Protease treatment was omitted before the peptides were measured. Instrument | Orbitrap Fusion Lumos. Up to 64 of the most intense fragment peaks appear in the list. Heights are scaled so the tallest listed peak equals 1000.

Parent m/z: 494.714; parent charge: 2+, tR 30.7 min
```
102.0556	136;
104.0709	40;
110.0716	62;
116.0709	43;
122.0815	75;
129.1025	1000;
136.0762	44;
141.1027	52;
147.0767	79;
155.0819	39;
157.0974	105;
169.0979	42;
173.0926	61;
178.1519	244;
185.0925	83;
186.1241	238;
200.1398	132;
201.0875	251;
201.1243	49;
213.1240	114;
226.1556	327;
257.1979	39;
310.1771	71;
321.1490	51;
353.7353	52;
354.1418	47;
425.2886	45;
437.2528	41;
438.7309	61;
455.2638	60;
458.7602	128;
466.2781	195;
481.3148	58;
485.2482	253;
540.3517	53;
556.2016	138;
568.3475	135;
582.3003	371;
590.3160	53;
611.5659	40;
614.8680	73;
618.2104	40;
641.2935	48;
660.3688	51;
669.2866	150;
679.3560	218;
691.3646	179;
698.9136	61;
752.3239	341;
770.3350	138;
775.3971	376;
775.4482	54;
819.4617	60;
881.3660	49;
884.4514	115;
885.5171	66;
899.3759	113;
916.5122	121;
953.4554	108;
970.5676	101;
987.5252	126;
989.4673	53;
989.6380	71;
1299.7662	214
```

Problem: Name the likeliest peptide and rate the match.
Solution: SEHSDLTEA (confidence 0.98)

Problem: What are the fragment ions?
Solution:
ion	m/z
b3	354.1418
b5	556.2016
b6	669.2866
b7	770.3350
b8	899.3759
y2-H2O	201.0875
b7-H2O	752.3239
b8-H2O	881.3660
a6	641.2935
immonium E	102.0556
immonium H	110.0716